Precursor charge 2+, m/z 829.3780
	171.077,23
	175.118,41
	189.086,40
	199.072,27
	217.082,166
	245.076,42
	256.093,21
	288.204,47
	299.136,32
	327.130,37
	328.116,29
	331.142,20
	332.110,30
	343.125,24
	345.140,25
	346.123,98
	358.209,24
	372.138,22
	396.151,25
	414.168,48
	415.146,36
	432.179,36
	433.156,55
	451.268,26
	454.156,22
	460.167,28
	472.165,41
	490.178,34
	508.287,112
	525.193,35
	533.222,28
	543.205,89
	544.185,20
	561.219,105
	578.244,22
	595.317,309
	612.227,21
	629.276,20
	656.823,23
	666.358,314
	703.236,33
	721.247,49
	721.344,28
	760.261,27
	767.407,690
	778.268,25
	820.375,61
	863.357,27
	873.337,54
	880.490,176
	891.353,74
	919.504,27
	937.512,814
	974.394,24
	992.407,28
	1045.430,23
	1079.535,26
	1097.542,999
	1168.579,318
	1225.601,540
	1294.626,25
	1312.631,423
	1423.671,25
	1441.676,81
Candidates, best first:
* TDESGAC[+57.0215]GLTASGYIR - very strong, 99%
Modifications: carbamidomethylation on C7
Chemical formula: C67H108N20O27S
Error: +0.1 ppm
Matched intensity: 93%
Protein: Disintegrin and metalloproteinase domain-containing protein 2 (ADAM2, A0A8D1KBK0)
Residues: 518-533
Observed mass: 1656.741 Da
Labelled peaks: 1097.542 y10, 937.512 y9, 767.407 y7, 1225.601 y12, 1312.631 y13, 1168.579 y11, 666.358 y6, 595.317 y5, 880.490 y8, 217.082 b2, 508.287 y4, 561.219 b6, 346.123 b3, 543.205 b6-H2O, 1441.676 y14, 891.353 b9, 820.375 p-H2O^2, 433.156 b4, 873.337 b9-H2O, 721.247 b7, 288.204 y2, 245.076 DE internal, 175.118 y1, 472.165 b5-H2O, 189.086 a2, 415.146 b4-H2O, 490.178 b5, 703.236 b7-H2O, 332.110 DES internal, 328.116 b3-H2O, 721.344 y14^2, 992.407 b10, 533.222 a6, 919.504 y9-H2O, 760.261 b8-H2O, 863.357 a9, 199.072 b2-H2O, 1079.535 y10-H2O, 451.268 y3, 1423.671 y14-H2O, 778.268 b8, 345.140 ESGA internal, 1294.626 y13-H2O, 974.394 b10-H2O, 1045.430 b11-H2O, 656.823 y13^2, 331.142 C[+57.0215]GL internal

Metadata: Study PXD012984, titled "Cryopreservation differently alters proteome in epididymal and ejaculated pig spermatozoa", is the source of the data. The biological material was derived from Sus scrofa domesticus. Recorded for this sample: material: spermatozoa. The protease used was trypsin. Instrument: TripleTOF 5600.